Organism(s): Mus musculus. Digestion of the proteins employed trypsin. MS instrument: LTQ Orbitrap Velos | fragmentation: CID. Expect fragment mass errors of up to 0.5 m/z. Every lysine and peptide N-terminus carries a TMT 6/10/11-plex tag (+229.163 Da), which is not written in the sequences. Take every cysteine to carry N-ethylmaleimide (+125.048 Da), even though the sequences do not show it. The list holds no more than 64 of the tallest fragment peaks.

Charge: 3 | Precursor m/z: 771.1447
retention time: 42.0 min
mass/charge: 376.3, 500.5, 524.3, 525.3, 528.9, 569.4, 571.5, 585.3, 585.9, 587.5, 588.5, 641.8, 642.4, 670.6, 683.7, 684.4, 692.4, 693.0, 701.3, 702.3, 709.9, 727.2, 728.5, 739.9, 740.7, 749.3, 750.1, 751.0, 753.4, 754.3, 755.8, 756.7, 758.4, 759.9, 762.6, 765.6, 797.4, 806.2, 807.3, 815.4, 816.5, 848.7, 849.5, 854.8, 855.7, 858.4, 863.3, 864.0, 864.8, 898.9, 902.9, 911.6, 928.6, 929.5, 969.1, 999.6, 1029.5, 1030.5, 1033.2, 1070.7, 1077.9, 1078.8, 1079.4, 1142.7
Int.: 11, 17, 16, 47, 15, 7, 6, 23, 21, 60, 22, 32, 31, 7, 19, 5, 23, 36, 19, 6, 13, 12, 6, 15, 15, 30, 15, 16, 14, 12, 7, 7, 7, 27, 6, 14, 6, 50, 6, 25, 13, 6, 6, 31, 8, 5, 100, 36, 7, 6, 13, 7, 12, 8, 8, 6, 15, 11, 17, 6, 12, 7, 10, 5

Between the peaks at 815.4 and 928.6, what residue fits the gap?
Gap: 113.2 | Match: leucine or isoleucine (L/I) | Residue mass: 113.1

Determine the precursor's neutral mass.
2310.412 Da, found by subtracting 1.00728 from the m/z and multiplying the difference by 3.

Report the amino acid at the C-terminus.
Lysine (K)

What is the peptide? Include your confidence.
KQNGIGILTLNNPNK (99%)

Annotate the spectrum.
376.3 = y1, 500.5 = b5²⁺, 528.9 = b6²⁺, 569.4 = y3-H2O, 585.3 = b7²⁺, 587.5 = y3 or b1, 641.8 = b8²⁺, 684.4 = y4-NH3, 692.4 = b9²⁺, 701.3 = y4, 702.3 = y4 iso1, 749.3 = b10²⁺, 806.2 = b11²⁺, 815.4 = y5, 816.5 = y5 iso1, 863.3 = b12²⁺ or y14²⁺, 928.6 = y6, 929.5 = y6 iso1, 999.6 = b5, 1029.5 = y7, 1030.5 = y7 iso1, 1142.7 = y8

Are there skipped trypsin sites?
Total missed: 1 (after K1).